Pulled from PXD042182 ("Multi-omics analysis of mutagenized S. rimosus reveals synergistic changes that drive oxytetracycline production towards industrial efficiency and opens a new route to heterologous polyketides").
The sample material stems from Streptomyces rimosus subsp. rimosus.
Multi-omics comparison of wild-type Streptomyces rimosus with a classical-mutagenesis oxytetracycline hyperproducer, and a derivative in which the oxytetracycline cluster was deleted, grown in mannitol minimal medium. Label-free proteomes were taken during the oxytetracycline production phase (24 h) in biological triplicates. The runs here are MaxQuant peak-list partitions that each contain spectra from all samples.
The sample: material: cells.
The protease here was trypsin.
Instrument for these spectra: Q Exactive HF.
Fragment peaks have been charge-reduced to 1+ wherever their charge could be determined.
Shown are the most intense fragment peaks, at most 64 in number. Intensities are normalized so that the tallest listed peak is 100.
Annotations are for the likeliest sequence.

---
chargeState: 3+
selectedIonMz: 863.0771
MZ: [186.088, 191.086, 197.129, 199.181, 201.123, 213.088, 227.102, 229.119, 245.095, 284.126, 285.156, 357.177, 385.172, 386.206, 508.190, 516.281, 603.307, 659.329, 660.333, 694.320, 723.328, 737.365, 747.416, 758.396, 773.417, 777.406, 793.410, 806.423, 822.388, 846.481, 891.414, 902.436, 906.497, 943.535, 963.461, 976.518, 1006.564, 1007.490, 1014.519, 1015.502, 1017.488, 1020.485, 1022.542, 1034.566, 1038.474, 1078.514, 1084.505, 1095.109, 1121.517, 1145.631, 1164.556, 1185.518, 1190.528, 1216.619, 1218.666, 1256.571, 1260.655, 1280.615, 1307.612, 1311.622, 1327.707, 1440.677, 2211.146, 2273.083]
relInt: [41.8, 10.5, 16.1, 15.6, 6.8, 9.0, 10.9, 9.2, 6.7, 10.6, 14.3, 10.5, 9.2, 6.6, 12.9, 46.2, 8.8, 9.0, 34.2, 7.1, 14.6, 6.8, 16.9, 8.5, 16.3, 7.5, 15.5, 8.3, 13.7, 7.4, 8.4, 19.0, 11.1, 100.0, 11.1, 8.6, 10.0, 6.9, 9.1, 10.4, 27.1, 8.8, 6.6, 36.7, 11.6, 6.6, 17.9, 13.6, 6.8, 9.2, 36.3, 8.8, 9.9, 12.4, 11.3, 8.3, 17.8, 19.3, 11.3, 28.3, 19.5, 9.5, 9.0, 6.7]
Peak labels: y_6 = 694.320 | y_10 = 1084.505 | y_12 +PV = 1280.615 | b_9 = 963.461 | b_10 +G = 1020.485 | b_11 +T = 1121.517 | b_13 +SV = 1307.612 | b_6-NH3++ = 285.156 | b_12-H2O = 1190.528
Sequence: KAGTEVDFDGTSVPVFGSVAEAM[Oxidation]EK
Match confidence: uncertain